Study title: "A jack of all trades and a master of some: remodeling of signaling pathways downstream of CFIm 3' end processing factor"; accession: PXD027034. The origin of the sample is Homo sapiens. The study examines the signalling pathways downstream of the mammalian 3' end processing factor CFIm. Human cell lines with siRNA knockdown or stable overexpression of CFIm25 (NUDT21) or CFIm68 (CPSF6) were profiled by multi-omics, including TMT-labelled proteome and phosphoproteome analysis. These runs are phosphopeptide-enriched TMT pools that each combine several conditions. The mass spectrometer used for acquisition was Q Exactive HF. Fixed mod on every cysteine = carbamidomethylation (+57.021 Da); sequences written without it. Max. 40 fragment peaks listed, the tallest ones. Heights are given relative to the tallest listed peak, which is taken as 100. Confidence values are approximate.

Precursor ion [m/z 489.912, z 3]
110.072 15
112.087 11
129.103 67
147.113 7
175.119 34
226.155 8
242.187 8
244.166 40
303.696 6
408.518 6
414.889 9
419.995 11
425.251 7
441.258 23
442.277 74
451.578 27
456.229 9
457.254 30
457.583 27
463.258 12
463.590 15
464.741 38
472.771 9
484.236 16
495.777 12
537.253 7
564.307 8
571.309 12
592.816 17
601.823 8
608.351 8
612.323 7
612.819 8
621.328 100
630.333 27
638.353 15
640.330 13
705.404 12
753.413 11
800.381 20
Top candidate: KGGHERPPS[Phospho]PGLR
Probability: 0.99
Calculated monoisotopic mass: 1466.7144 Da
Bonds covered: 2 of 12
From protein: Pleckstrin homology-like domain family B member 1 (PHLDB1, Q86UU1)
Position in protein: 316-328
Measured neutral mass: 1466.714 Da
Matched peaks:
110.072 15 imm(H)
112.087 11 imm(R-17)
129.103 67 ?
147.113 7 ?
175.119 34 y1
226.155 8 ?
242.187 8 ?
244.166 40 ?
303.696 6 ?
408.518 6 ?
414.889 9 ?
419.995 11 ?
425.251 7 y4-17
441.258 23 ?
442.277 74 y4
451.578 27 ?
456.229 9 ?
457.254 30 p-98^3
457.583 27 p-98^3 M+1
463.258 12 ?
463.590 15 ?
464.741 38 b9-98^2
472.771 9 ?
484.236 16 p-17^3
495.777 12 y9-98^2
537.253 7 ?
564.307 8 y10-98^2
571.309 12 ?
592.816 17 y11-98^2
601.823 8 ?
608.351 8 y6-98
612.323 7 ?
612.819 8 ?
621.328 100 y12-98^2
630.333 27 ?
638.353 15 ?
640.330 13 ?
705.404 12 y7-98
753.413 11 ?
800.381 20 ?